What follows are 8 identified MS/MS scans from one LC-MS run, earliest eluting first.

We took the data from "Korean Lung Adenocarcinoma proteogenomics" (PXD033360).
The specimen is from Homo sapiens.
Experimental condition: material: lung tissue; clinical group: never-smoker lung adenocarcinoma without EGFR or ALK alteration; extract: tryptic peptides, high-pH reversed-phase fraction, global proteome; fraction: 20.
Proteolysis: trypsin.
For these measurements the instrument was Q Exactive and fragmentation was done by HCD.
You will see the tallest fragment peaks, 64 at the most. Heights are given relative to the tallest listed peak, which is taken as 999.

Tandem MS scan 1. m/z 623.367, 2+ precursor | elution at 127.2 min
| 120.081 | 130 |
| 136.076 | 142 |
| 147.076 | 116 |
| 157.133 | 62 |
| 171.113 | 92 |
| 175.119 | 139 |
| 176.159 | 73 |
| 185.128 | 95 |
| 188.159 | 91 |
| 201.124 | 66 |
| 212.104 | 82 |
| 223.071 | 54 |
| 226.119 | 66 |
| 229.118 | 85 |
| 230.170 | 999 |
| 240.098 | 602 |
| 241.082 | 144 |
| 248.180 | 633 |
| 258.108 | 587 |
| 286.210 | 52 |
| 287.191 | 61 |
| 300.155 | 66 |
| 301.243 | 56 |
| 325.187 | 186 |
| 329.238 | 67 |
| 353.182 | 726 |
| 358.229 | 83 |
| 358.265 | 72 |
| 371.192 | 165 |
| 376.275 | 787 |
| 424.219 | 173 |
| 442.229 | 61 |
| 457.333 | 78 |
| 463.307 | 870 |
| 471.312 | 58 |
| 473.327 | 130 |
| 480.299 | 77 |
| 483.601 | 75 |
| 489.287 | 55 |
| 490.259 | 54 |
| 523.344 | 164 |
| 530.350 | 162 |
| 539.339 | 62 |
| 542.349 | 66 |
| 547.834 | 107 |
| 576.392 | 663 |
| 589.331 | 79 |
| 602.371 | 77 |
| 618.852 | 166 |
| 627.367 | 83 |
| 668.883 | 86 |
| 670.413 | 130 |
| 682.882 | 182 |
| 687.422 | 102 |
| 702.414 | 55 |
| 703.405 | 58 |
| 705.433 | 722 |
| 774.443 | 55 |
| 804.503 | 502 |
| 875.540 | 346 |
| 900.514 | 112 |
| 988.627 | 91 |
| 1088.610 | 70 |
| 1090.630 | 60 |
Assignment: EQLAVELSK[+229.1629]
Chance of being right: 99%
Bonds covered: 7 of 8
From protein: A-kinase anchor protein 9 (AKAP9, Q99996)
Order not fixed by the main ion series: E1-Q2
Peak identities: internal-LA-CO 157.133, internal-AV 171.113, internal-LA 185.128, internal-LS 201.124, internal-VE 229.118, intact tag 230.170, b2-H2O 240.098, b2-NH3 241.082, b2 258.108, internal-AVE 300.155, b3-H2O 353.182, y1-H2O 358.265, b3 371.192, y1 376.275, b4-H2O 424.219, b4 442.229, y2 463.307, y3 576.392, y4-H2O 687.422, y4 705.433, y5 804.503, y6 875.540, y7 988.627

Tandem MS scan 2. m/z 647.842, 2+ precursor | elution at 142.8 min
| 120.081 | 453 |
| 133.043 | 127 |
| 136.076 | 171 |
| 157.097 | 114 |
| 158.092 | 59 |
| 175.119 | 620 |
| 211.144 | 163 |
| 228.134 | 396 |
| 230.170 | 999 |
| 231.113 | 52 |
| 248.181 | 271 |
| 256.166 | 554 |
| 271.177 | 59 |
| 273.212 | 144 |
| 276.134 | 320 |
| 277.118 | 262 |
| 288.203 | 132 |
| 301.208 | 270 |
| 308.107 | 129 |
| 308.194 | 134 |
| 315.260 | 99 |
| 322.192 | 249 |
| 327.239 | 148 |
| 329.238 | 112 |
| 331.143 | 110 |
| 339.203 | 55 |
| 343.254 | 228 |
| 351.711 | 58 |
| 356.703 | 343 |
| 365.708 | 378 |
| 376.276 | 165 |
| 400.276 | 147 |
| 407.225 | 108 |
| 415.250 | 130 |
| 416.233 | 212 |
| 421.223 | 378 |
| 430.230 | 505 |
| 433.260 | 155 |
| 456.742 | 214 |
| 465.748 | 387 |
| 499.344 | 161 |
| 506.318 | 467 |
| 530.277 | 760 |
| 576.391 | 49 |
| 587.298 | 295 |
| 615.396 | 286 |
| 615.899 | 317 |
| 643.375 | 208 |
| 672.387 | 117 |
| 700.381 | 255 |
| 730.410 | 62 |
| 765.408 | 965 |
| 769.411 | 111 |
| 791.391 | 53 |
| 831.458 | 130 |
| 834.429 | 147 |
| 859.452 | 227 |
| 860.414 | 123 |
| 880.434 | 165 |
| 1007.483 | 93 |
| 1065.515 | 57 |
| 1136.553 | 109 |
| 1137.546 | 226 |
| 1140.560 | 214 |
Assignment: [+229.1629]-ANN[+0.9840]GIC[+57.0215]FLR
Chance of being right: 99%
Bonds covered: 8 of 8
From protein: Glutamine--tRNA ligase (QARS1, P47897)
Order not fixed by the main ion series: none
Peak identities: imm(F) 120.081, imm(C(cam)) 133.043, y1-NH3 158.092, y1 175.119, intact tag 230.170, y2-NH3 271.177, a1 273.212, y2 288.203, b1 301.208, internal-GIC[+57.0215] 331.143, b2 415.250, b3 530.277, b4 587.298, a5 672.387, b5 700.381, y6 765.408, b6 860.414, y7 880.434, b7 1007.483

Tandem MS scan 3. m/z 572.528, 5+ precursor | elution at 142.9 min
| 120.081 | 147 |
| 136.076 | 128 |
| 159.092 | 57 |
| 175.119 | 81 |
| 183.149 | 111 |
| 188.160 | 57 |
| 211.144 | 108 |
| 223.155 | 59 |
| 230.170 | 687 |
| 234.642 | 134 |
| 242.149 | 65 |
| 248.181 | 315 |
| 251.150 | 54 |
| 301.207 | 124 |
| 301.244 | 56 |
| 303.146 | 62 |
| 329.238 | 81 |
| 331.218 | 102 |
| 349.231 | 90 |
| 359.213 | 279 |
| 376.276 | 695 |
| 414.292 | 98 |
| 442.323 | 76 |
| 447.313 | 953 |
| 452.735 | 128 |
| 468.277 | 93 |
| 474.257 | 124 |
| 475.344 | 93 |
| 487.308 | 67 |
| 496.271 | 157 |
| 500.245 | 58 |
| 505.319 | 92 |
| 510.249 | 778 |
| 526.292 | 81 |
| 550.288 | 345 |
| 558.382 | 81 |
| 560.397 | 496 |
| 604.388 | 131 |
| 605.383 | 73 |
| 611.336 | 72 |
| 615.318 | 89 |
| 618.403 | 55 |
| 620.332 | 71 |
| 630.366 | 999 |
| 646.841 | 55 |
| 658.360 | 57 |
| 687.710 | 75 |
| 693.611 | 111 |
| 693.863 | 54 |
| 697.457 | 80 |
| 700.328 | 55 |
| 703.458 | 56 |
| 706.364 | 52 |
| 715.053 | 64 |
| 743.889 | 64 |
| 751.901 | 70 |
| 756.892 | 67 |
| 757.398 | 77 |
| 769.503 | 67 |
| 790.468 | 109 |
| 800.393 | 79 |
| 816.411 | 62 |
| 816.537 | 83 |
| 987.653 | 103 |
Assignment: [+229.1629]-ALTDYRAELRDDPIISTHLAK[+229.1629] as its M+2 isotope
Chance of being right: 90%
Bonds covered: 9 of 20
From protein: 26S proteasome non-ATPase regulatory subunit 11 (PSMD11, O00231)
Order not fixed by the main ion series: T3-D4, Y5-D12, P13-I14, I15-T17
Peak identities: imm(Y) 136.076, internal-PI-CO 183.149, internal-PI 211.144, internal-HL-CO 223.155, intact tag 230.170, internal-HL 251.150, b1 301.207, y4^2+ 349.231, y1 376.276, b2 414.292, y2 447.313, internal-LRDD 500.245, b12^3+ 550.288, y3 560.397, b14^3+ 620.332, b4 630.366, y4 697.457, b12-NH3^2+ 816.411

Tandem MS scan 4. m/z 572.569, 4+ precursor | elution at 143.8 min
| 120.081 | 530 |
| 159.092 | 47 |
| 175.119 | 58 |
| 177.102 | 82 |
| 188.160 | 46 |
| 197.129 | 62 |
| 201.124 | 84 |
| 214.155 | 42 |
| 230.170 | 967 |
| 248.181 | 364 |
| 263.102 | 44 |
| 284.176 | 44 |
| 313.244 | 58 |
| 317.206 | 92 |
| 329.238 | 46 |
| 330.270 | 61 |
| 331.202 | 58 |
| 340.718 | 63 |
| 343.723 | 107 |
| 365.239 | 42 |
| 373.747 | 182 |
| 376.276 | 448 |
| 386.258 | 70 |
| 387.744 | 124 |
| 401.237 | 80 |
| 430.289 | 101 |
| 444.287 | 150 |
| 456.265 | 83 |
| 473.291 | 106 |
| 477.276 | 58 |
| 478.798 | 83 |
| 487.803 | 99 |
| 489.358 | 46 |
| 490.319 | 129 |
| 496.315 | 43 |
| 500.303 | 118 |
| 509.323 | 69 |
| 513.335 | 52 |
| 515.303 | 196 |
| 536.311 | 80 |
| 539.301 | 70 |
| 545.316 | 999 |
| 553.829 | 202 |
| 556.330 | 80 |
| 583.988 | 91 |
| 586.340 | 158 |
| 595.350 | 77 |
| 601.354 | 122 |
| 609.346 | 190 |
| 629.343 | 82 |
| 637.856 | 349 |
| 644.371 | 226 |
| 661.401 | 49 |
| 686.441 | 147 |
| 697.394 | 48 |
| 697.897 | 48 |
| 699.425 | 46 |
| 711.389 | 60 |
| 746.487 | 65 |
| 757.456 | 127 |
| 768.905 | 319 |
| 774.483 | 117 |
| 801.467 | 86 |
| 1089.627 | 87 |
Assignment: [+229.1629]-RFGALLSDQGFDLM[+15.9949]NK[+229.1629] as its M+1 isotope
Chance of being right: 90%
Bonds covered: 11 of 15
Order not fixed by the main ion series: R1-A4, L13-M14
Peak identities: imm(F) 120.081, internal-LS 201.124, intact tag 230.170, internal-FD 263.102, b4^2+ 331.202, y1 376.276, b5^2+ 387.744, b6^2+ 444.287, y2-NH3 473.291, b7-H2O^2+ 478.798, b7^2+ 487.803, y2 490.319, b8-H2O^2+ 536.311, b8^2+ 545.316, b9^2+ 609.346, b10-NH3^2+ 629.343, b10^2+ 637.856, b4-NH3 644.371, b4 661.401, y4-CH4SO 686.441, b11^2+ 711.389, a5 746.487, b5-NH3 757.456, b12^2+ 768.905, b5 774.483, y5-CH4SO 801.467, b8 1089.627

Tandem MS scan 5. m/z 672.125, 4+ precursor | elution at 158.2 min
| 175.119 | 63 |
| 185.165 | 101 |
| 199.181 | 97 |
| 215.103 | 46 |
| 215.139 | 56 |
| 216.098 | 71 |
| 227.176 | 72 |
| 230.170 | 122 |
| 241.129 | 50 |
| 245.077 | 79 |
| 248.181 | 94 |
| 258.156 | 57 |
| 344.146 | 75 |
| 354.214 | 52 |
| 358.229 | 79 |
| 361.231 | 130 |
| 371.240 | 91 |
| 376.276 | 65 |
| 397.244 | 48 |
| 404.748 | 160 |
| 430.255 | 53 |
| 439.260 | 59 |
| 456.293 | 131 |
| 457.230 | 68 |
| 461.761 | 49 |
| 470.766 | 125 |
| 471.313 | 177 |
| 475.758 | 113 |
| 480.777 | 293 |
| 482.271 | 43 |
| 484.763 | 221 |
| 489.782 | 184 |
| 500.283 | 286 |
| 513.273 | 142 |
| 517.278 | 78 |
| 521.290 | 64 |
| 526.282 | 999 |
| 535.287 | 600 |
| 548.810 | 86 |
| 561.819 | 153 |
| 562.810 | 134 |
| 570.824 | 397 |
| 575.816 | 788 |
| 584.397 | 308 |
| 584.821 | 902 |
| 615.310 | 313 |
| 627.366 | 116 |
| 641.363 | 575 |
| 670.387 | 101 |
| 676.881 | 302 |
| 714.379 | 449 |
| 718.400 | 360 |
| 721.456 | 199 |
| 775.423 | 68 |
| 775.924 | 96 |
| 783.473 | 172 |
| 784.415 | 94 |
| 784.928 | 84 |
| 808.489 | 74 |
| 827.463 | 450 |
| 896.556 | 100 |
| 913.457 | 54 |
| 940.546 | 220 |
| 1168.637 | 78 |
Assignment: [+229.1629]-QLLHSC[+57.0215]TVIATNILLVDEIM[+15.9949]R as its M+1 isotope
Chance of being right: 95%
Bonds covered: 11 of 20
Order not fixed by the main ion series: T11-M20
Peak identities: y1 175.119, internal-LL-CO 199.181, internal-VD 215.103, internal-TN 216.098, internal-LL 227.176, intact tag 230.170, internal-DE 245.077, y2-CH4SO 258.156, internal-VDE 344.146, b1 358.229, b4^2+ 361.231, y3-CH4SO 371.240, b5^2+ 404.748, internal-LVDE 457.230, b2 471.313, b6-H2O^2+ 475.758, b6^2+ 484.763, y4-CH4SO 500.283, b7-H2O^2+ 526.282, b7^2+ 535.287, b8-H2O^2+ 575.816, b3 584.397, b8^2+ 584.821, y5-CH4SO 615.310, b9^2+ 641.363, b10^2+ 676.881, y6-CH4SO 714.379, b11-H2O^2+ 718.400, b4 721.456, b12-H2O^2+ 775.423, b12-H2O^2+ iso1 775.924, b5 808.489, y7-CH4SO 827.463, y8-CH4SO 940.546, b8 1168.637

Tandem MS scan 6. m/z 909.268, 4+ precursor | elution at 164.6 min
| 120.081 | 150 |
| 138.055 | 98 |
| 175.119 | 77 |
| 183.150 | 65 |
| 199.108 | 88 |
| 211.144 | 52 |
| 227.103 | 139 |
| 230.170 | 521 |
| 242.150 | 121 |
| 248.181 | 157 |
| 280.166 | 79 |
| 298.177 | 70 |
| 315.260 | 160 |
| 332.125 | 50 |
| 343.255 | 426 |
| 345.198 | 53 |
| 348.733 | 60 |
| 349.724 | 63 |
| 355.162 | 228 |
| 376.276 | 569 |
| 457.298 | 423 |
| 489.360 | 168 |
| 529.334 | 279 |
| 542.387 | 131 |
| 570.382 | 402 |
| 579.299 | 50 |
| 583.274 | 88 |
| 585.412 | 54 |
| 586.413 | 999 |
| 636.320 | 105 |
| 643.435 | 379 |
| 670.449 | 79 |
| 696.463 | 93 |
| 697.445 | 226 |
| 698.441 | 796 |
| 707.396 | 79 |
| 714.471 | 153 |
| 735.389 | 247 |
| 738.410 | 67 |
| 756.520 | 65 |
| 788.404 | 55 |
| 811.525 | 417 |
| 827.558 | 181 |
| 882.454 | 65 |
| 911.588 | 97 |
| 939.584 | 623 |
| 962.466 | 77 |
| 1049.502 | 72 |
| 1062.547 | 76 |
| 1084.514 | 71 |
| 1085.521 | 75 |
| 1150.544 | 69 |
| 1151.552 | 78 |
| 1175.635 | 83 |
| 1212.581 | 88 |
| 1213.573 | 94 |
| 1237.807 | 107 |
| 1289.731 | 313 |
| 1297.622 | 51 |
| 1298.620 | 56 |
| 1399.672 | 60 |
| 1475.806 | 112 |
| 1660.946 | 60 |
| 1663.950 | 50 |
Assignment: [+229.1629]-LNIQLQPEQLDC[+57.0215]GAAHLQHPLSILQPLK[+229.1629] as its M+1 isotope
Chance of being right: 90%
Bonds covered: 12 of 27
From protein: Plexin-D1 (PLXND1, Q9Y4D7)
Order not fixed by the main ion series: P7-H19, P20-I23
Peak identities: internal-PL-CO 183.150, internal-PE-CO 199.108, internal-PL 211.144, internal-PE 227.103, intact tag 230.170, internal-IQ 242.150, internal-PLS-H2O 280.166, internal-PLS 298.177, a1 315.260, b1 343.255, internal-QPE 355.162, y1 376.276, b2 457.298, y2 489.360, a3 542.387, b3 570.382, internal-PEQLD 583.274, y3 586.413, a4 670.449, y4-H2O 696.463, y4-NH3 697.445, b4 698.441, y4 714.471, b5 811.525, y5 827.558, a6 911.588, b6 939.584, y9 1237.807

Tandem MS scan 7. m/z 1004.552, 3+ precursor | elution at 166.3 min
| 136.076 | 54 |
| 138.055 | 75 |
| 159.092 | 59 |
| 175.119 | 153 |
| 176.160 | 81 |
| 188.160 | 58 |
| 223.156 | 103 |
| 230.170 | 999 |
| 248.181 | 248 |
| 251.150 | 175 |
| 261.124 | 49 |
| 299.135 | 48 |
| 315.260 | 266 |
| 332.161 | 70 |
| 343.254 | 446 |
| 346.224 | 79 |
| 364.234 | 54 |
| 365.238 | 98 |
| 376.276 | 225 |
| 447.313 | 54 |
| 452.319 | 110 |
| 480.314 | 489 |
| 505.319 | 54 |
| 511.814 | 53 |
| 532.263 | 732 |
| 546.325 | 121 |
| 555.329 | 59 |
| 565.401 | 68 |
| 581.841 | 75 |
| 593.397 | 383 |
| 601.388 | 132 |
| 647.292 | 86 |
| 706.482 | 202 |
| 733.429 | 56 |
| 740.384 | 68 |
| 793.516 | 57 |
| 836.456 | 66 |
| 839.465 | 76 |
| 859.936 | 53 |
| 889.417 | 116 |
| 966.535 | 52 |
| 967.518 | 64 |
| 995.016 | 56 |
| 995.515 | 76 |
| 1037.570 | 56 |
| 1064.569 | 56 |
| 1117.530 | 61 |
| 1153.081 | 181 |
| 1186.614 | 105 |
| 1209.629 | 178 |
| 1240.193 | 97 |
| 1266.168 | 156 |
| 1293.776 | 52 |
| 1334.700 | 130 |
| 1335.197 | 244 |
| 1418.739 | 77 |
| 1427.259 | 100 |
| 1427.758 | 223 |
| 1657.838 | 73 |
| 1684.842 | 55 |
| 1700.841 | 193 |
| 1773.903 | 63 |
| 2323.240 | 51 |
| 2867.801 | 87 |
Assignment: [+229.1629]-IHLISTQSAIPYALRVELEDWNGR as its M+1 isotope
Chance of being right: 99%
Bonds covered: 13 of 23
From protein: Fibrinogen gamma chain (FGG, P02679)
Order not fixed by the main ion series: T6-Q7, A9-I10, P11-R15, V16-E17, L18-E19, W21-G23
Peak identities: imm(Y) 136.076, imm(W) 159.092, y1 175.119, internal-HL-CO 223.156, intact tag 230.170, internal-HL 251.150, internal-PY 261.124, a1 315.260, internal-PYA 332.161, b1 343.254, internal-HLI 364.234, a2 452.319, b2 480.314, b7^2+ 511.814, y4 532.263, b8-H2O^2+ 546.325, b8^2+ 555.329, a3 565.401, b9-H2O^2+ 581.841, b3 593.397, y5 647.292, b4 706.482, b5 793.516, y7 889.417, y17^2+ 995.016, y17^2+ iso1 995.515, y9 1117.530, y20^2+ 1153.081, y21^2+ 1209.629, b20^2+ 1240.193, y22^2+ 1266.168, b10 1293.776, y23^2+ 1334.700, y23^2+ iso1 1335.197, y14-NH3 1700.841

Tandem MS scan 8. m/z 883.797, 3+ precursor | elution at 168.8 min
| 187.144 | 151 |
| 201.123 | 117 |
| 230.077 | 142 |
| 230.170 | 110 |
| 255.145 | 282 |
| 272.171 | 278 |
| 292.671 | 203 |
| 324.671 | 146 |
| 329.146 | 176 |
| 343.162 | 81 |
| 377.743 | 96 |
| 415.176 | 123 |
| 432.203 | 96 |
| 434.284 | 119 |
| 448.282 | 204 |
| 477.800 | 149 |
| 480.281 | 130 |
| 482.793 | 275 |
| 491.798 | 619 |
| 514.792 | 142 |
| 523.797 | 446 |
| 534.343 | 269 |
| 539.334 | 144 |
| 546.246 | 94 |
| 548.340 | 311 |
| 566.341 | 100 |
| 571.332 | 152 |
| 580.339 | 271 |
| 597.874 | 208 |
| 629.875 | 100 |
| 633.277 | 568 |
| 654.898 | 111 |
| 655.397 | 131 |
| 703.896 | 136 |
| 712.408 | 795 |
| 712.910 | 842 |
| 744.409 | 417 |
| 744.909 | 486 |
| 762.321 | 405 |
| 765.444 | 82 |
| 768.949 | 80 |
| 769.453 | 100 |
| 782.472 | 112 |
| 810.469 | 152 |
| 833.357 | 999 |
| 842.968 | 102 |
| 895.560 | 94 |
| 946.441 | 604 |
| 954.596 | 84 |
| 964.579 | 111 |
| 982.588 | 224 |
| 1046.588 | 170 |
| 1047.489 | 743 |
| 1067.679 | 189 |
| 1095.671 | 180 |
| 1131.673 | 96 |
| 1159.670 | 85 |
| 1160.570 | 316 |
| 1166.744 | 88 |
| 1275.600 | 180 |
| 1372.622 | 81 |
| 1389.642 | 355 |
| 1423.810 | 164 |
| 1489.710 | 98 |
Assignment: [+229.1629]-M[+15.9949]RDVVLSIVNDLTIAESNC[+57.0215]PR as its M+2 isotope
Chance of being right: 99%
Bonds covered: 15 of 20
From protein: Collagen alpha-3(VI) chain (COL6A3, P12111)
Order not fixed by the main ion series: M1-D3, V4-L6, P20-R21
Peak identities: internal-LS 201.123, internal-ND 230.077, intact tag 230.170, y2-NH3 255.145, y2 272.171, b3^2+ 324.671, internal-VND 329.146, internal-NDL 343.162, y3-NH3 415.176, y3 432.203, b6^2+ 480.281, b7-H2O^2+ 514.792, b7^2+ 523.797, y4 546.246, b8-H2O^2+ 571.332, b8^2+ 580.339, b9^2+ 629.875, y5 633.277, b11^2+ 744.409, b11^2+ iso1 744.909, y6 762.321, b5-CH4SO 782.472, y7 833.357, b13-NH3^2+ 842.968, b6-CH4SO 895.560, y8 946.441, b7-CH4SO 982.588, b7 1046.588, y9 1047.489, b8-CH4SO 1095.671, a8 1131.673, b8 1159.670, y10 1160.570, y11 1275.600, y12-NH3 1372.622, y12 1389.642, b11-CH4SO 1423.810